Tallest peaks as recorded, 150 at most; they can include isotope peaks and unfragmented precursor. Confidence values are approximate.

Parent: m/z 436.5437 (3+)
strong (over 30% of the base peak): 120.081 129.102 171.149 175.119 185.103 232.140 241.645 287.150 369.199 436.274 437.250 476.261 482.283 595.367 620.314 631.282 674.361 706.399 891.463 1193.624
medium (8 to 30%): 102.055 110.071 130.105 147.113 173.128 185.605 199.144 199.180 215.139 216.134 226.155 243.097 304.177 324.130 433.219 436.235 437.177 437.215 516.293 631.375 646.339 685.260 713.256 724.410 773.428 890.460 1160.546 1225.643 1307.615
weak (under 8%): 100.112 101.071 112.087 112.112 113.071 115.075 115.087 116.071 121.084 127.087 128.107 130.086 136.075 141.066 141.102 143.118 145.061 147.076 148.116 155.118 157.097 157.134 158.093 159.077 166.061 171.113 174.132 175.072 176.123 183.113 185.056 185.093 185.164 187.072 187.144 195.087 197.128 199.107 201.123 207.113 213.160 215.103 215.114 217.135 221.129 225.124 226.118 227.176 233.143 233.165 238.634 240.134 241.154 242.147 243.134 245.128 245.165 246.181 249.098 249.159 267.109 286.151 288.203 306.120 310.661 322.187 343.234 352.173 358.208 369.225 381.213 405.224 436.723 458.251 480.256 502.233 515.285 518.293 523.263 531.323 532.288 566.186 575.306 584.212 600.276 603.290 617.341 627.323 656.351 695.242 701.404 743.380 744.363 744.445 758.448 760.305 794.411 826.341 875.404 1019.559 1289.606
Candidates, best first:
* FREC[+47.9847]ELIHGR (0.90)
Monoisotopic mass: 1306.6088 Da
Precursor error: +0.3 ppm
Backbone bonds with an ion: 9 of 9
Precursor neutral mass: 1306.609 Da
Ion assignments: 102.055: imm(E); 110.071: imm(H); 112.087: imm(R-NH3); 120.081: imm(F); 121.084: imm(F) M+1; 158.093: y1-NH3; 175.119: y1; 176.123: y1 M+1; 185.103: y3++; 185.605: y3++ M+1; 195.087: int(HG); 199.180: int(LI-CO); 215.114: y2-NH3; 215.139: int(EL-CO); 225.124: int(EL-H2O); 227.176: int(LI); 232.140: y2; 233.143: y2 M+1; 241.645: y4++; 242.147: y4++ M+1; 243.134: int(EL); 286.151: int(RE); 287.150: b2-NH3; 304.177: b2; 352.173: y3-NH3; 369.199: y3; 405.224: a3; 433.219: b3; 482.283: y4; 566.186: int(REC[+47.9847]E); 584.212: b4; 595.367: y5; 685.260: a5; 695.242: b5-H2O; 706.399: y6-H2O; 713.256: b5; 724.410: y6; 826.341: b6; 875.404: y7; 1160.546: y9; 1307.615: prec

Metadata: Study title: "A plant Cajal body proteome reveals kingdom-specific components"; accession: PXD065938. Derived from Nicotiana benthamiana. Conditions of this sample: material: leaf nuclear fractions and isolated Cajal bodies; extract: fluorescence-activated sorted nuclei and particles, crosslink reversed; method: label-free, Orbitrap Exploris 480, top20 HCD; pooled peak list. Digest: trypsin. Processing: isotope clusters collapsed and converted to charge 1; other peaks left as measured.